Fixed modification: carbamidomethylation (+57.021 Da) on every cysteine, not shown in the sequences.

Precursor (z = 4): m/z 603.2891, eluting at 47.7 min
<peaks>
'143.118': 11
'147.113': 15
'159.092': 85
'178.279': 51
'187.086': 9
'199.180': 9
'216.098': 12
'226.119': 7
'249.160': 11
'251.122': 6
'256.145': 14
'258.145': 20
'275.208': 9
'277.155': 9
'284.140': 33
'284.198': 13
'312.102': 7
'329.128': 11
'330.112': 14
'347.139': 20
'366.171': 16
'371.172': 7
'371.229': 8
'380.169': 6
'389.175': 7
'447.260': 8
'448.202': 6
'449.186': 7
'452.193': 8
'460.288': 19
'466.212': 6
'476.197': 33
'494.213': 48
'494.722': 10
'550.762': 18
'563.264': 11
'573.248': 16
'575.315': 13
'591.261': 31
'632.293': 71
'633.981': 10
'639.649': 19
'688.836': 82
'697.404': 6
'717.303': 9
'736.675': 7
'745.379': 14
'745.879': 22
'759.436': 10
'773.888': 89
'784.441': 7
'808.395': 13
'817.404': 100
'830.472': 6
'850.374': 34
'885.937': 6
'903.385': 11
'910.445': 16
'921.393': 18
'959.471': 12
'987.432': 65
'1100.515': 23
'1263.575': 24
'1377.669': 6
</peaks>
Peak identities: [(147.11, "y1"), (275.21, "y2"), (460.29, "y4"), (575.32, "y5"), (850.37, "y7"), (987.43, "y8"), (1100.52, "y9"), (550.76, "y9^2"), (1263.58, "y10"), (632.29, "y10^2"), (688.84, "y11^2"), (745.38, "y12^2"), (773.89, "y13^2"), (817.40, "y14^2"), (910.45, "y15^2"), (639.65, "y16^3"), (216.10, "b2"), (347.14, "b3"), (591.26, "b5"), (921.39, "b8"), (808.40, "y14-H2O^2"), (329.13, "b3-H2O"), (330.11, "b3-NH3"), (476.20, "b4-H2O"), (573.25, "b5-H2O"), (903.39, "b8-H2O"), (563.26, "a5"), (249.16, "IY-CO internal"), (256.15, "PW-CO internal"), (258.15, "SGL internal"), (277.16, "IY internal"), (284.14, "PW internal"), (284.20, "GLI internal"), (371.17, "PWS internal"), (371.23, "SGLI internal"), (447.26, "GLIY internal"), (159.09, "W immonium"), (745.88, "y12^2 13C")]
Proposed sequence: QSMFPWSGLIYIHCDDGQKK - 99%
PTMs: only the fixed ones
Elemental formula: C108H160N28O31S2
Neutral mass: 2409.127 Da
Residues the ladder does not order: Q1-S2, C14-D15, G17-Q18

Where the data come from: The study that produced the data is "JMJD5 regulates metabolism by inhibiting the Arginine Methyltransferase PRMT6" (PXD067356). The study covers Homo sapiens and Mus musculus. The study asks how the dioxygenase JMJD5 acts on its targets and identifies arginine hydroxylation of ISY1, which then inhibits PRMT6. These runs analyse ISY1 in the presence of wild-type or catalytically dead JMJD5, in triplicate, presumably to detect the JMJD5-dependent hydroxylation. Sample conditions: genotype: JMJD5 wild type. Proteolysis: trypsin. The measurements used Orbitrap Fusion Lumos as the mass spectrometer and HCD for fragmentation.